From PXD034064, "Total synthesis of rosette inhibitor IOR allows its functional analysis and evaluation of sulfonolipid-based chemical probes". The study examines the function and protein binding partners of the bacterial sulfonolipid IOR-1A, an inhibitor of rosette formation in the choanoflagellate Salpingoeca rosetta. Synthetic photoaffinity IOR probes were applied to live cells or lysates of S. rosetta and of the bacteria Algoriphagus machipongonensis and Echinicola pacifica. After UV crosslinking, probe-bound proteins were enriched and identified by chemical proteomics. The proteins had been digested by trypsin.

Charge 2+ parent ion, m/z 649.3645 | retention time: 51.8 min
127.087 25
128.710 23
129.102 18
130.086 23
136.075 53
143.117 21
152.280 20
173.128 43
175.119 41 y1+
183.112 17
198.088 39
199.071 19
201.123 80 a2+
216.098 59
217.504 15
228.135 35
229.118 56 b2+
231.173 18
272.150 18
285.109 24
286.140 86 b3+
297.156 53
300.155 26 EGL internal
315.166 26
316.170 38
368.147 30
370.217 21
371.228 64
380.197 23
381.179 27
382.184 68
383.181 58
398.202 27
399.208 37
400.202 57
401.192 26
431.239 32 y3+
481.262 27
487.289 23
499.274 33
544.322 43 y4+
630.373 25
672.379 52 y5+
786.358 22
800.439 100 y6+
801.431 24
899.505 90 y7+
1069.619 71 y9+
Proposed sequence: VEGLVQQLQQR
Confidence in the match: secure
Other possibilities: none
Modified residues: none
Mass error: -0.4 ppm
Intensity explained: 36%
Bonds covered: 8 of 10
Source protein: Uncharacterized protein (PTSG_10392, F2UR63)
Residues: 1384-1394
Measured neutral mass: 1296.714 Da